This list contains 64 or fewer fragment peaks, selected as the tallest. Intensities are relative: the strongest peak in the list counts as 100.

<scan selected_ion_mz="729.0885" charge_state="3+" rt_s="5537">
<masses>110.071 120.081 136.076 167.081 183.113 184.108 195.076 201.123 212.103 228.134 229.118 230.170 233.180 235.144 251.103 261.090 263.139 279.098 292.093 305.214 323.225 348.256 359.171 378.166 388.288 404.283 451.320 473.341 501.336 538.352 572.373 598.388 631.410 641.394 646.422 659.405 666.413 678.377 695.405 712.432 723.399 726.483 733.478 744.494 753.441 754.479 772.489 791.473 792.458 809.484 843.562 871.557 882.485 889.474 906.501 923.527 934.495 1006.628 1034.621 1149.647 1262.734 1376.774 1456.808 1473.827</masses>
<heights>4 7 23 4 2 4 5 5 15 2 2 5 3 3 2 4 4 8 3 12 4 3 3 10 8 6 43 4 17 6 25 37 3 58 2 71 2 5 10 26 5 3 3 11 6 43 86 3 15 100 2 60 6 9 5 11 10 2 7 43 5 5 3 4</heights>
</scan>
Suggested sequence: [TMTpro]-PVASIVYDLNPNFK[TMTpro] (prob. 0.98)
PTMs: a TMTpro tag on the N-terminus and a TMTpro tag on K14; Chemical formula: C90[13C]14H163N19[15N]4O27; Theoretical neutral mass: 2184.2440 Da; Precursor mass error: -0.1 ppm; Intensity explained: 88%; Bonds covered: 12 of 13; Measured neutral mass: 2184.244 Da; Residues the ladder does not order: P1-V2
Annotated peaks: 809.484 is y4+, 772.489 is b5+, 659.405 is b4+, 871.557 is b6+, 641.394 is b4-H2O+, 754.479 is b5-H2O+, 451.320 is y1+, 1149.647 is b8+, 598.388 is y2+, 712.432 is y3+, 572.373 is b3+, 136.076 is immonium Y, 501.336 is b2+, 212.103 is NP internal, 792.458 is y4-NH3+, 305.214 is whole tag, 744.494 is a5+, 923.527 is y5+, 695.405 is y3-NH3+, 378.166 is VYD internal, 279.098 is YD internal, 120.081 is immonium F, 1034.621 is b7+, 201.123 is SI internal, 1376.774 is b10+, 1262.734 is b9+, 906.501 is y5-NH3+, 1473.827 is b11+, 473.341 is a2+, 184.108 is NP-CO internal, 263.139 is VY internal, 1456.808 is b11-NH3+, 235.144 is VY-CO internal, 359.171 is PNF internal, 631.410 is a4+, 791.473 is y4-H2O+, 1006.628 is a7+, 843.562 is a6+, 251.103 is YD-CO internal, 229.118 is DL internal, 183.113 is SI-H2O internal, 228.134 is LN internal

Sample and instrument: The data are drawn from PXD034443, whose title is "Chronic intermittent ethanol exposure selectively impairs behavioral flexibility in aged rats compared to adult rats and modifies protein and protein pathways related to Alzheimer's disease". Material from Rattus norvegicus was analysed. Experimental condition: material: hippocampus; time: aged (70 weeks old at start); tmt mix: ethanol gavage and water gavage rats; fraction: 15. The protein sample was treated with trypsin for digestion. These spectra were measured on Q Exactive HF.